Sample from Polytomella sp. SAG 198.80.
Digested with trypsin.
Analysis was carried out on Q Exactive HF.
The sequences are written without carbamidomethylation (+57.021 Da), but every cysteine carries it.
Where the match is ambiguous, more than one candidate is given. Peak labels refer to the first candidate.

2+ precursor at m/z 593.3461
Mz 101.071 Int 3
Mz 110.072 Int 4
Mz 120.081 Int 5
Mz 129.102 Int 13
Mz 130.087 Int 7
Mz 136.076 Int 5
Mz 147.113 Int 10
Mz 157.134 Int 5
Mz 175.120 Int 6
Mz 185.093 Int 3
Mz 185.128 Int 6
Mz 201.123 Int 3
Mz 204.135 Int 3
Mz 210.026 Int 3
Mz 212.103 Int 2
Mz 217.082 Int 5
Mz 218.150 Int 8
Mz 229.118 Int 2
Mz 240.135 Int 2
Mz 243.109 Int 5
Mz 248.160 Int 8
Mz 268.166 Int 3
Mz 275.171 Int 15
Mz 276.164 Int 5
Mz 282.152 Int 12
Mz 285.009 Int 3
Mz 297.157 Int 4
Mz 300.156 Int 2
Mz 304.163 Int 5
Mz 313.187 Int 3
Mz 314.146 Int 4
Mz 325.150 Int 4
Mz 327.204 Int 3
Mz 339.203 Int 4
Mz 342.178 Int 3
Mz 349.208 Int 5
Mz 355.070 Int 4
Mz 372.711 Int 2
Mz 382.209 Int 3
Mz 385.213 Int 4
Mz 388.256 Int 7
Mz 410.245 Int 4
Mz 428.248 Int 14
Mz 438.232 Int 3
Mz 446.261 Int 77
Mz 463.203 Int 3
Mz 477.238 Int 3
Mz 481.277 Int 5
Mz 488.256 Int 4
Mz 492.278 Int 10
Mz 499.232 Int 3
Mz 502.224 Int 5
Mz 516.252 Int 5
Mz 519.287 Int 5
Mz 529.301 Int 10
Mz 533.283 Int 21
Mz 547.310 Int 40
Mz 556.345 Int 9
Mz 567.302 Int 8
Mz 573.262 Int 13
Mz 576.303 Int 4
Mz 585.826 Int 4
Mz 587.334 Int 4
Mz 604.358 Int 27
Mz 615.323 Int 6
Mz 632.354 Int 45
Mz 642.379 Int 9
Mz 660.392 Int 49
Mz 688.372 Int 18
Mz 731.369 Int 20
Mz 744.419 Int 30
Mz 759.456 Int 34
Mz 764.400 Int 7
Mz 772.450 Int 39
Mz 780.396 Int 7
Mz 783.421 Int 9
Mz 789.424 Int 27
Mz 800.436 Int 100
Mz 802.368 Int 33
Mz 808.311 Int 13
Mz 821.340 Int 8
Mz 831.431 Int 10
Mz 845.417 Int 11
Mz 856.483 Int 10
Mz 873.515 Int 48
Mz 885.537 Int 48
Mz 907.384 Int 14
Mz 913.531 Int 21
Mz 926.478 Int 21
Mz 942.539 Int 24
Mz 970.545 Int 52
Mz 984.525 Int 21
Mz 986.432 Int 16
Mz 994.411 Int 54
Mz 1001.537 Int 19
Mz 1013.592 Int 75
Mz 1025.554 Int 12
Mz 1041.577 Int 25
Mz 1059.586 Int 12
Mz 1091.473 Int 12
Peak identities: y1 +K = 147.113, y2 +T = 248.160, y3 +T = 349.208, y4 +P = 446.261, y5 +T = 547.310, y6 +L = 660.392, y7 +V = 759.456, b2 +LA = 185.128, b3 +Q = 313.187, y1-18 = 129.102, y1-17 = 130.087, y4-18 = 428.248, y5-18 = 529.301, y6-18 = 642.379, y8-17 = 856.483, y9-18(2+) = 492.278, a2 = 157.134, internal TPT = 300.156, internal AQN = 314.146, internal NVL = 327.204, internal QNV = 342.178, immonium Q = 101.071
Leading candidate: LAQNVLTPTTK
Estimated confidence: very strong
Also possible: none found
PTMs: none; Molecular formula: C52H92N14O17; Error: +1.0 ppm; Intensity explained: 23%; Cleavages seen: 9 of 10; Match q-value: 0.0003; Protein match: Phosphoribosylaminoimidazole-succinocarboxamide synthase, chloroplastic (PPAR00522_LOCUS7630, A0A7S0UT39); Precursor neutral mass: 1184.678 Da; Residues whose order the peaks leave open: L1-A2